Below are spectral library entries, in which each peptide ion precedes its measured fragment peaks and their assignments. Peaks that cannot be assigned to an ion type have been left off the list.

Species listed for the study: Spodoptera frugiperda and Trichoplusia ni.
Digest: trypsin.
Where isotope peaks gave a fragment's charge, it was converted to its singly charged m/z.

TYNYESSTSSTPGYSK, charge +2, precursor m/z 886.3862
136.076 : 14 <immonium Y>
234.145 : 8 <y2>
237.123 : 53 <a2>
250.118 : 17 <internal YN-CO>
265.118 : 26 <b2>
278.113 : 16 <internal YN>
293.113 : 2 <internal YE>
318.144 : 7 <internal PGY>
351.170 : 2 <a3>
379.161 : 16 <b3>
397.203 : 4 <y3>
405.178 : 3 <internal PGYS>
407.156 : 9 <internal NYE>
454.226 : 3 <y4>
533.273 : 8 <y5-H2O>
542.229 : 3 <b4>
551.282 : 100 <y5>
652.333 : 11 <y6>
739.362 : 11 <y7>
826.397 : 15 <y8>
927.445 : 13 <y9>
1014.466 : 15 <y10>
1101.510 : 41 <y11>
1212.535 : 10 <y12-H2O>
1230.552 : 33 <y12>
1393.629 : 12 <y13>
1490.648 : 3 <y14-NH3>
1507.636 : 7 <y14>
Chance of being right: 0.99

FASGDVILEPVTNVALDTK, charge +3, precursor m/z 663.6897
120.081 : 22 <immonium F>
169.134 : 23 <internal PV-CO>
185.165 : 34 <internal VI-CO>
191.118 : 10 <a2>
197.128 : 7 <internal PV>
213.160 : 9 <internal VI>
215.140 : 6 <internal LE-CO>
219.113 : 9 <b2>
243.134 : 10 <internal LE>
248.160 : 12 <y2>
260.087 : 6 <internal SGD>
359.157 : 9 <internal SGDV>
363.188 : 11 <y3>
460.183 : 6 <b5-H2O>
476.270 : 8 <y4>
529.296 : 33 <y10²⁺>
547.308 : 25 <y5>
559.252 : 6 <b6-H2O>
577.264 : 37 <b6>
646.377 : 10 <y6>
690.348 : 29 <b7>
803.434 : 8 <b8>
861.471 : 80 <y8>
960.535 : 21 <y9>
1057.587 : 100 <y10>
1186.628 : 11 <y11>
Chance of being right: 0.99

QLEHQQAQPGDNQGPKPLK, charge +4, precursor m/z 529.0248
129.102 : 6 <y1-H2O>
130.086 : 3 <y1-NH3>
147.113 : 8 <y1>
155.081 : 1 <internal PG>
214.156 : 3 <a2>
267.109 : 2 <internal EH>
270.110 : 2 <internal PGD>
283.177 : 2 <internal GPK>
309.654 : 2 <b5-H2O²⁺>
310.150 : 3 <b5-NH3²⁺>
357.249 : 10 <y3>
384.151 : 2 <internal PGDN>
418.208 : 2 <b7²⁺>
441.265 : 2 <y8²⁺>
473.232 : 2 <b8-H2O²⁺>
473.730 : 3 <b8-NH3²⁺>
508.249 : 2 <b4>
524.775 : 2 <prec-NH3⁴⁺>
527.290 : 6 <y10²⁺>
567.308 : 7 <y11-NH3²⁺>
619.288 : 3 <b5-NH3>
636.311 : 12 <b5>
639.421 : 6 <y6>
746.356 : 12 <b6-H2O>
747.347 : 15 <b6-NH3>
817.391 : 10 <b7-H2O>
818.386 : 11 <b7-NH3>
835.414 : 10 <b7>
1053.567 : 8 <y10>
1150.623 : 100 <y11>
1261.661 : 15 <y12-NH3>
Chance of being right: 0.99